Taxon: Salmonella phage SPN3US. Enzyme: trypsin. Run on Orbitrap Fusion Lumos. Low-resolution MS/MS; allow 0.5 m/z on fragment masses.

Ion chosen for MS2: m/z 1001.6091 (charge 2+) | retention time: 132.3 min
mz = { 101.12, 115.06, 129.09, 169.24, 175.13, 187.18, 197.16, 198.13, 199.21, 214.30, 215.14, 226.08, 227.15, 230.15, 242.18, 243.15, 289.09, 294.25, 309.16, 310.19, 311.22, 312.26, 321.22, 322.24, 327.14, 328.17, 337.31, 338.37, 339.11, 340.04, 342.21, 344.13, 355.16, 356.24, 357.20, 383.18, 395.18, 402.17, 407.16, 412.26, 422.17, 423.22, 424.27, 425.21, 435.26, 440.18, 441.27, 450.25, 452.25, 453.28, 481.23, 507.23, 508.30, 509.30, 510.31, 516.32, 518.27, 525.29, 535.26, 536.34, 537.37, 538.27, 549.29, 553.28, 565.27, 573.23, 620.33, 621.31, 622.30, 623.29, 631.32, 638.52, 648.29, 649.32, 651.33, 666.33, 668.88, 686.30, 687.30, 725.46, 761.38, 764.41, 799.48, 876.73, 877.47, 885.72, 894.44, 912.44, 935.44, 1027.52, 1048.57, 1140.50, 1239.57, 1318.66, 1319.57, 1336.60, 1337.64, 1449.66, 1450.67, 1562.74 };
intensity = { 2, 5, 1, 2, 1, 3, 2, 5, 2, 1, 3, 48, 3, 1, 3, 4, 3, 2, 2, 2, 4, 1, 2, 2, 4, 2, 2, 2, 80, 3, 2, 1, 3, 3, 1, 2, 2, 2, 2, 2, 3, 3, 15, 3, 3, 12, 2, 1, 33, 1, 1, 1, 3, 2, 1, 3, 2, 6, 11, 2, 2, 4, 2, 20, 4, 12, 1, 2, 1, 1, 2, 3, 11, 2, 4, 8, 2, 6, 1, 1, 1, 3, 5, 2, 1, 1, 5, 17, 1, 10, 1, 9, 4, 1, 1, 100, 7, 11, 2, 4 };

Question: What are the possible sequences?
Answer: ITPQLLPVIDLLIGNLGGR (near certain, 99%)

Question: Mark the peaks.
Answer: 289.09 -> y3, 402.17 -> y4, 516.32 -> y5, 573.23 -> y6, 686.30 -> y7, 799.48 -> y8, 912.44 -> y9, 1027.52 -> y10, 1140.50 -> y11, 1239.57 -> y12, 1336.60 -> y13, 668.88 -> y13(2+), 1449.66 -> y14, 1562.74 -> y15, 215.14 -> b2, 440.18 -> b4, 553.28 -> b5, 666.33 -> b6, 197.16 -> b2-18, 422.17 -> b4-18, 535.26 -> b5-18, 648.29 -> b6-18, 187.18 -> a2, 412.26 -> a4, 525.29 -> a5, 441.27 -> b4+i, 687.30 -> y7+i, 1337.64 -> y13+i, 1450.67 -> y14+i

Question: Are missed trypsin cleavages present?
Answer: None present.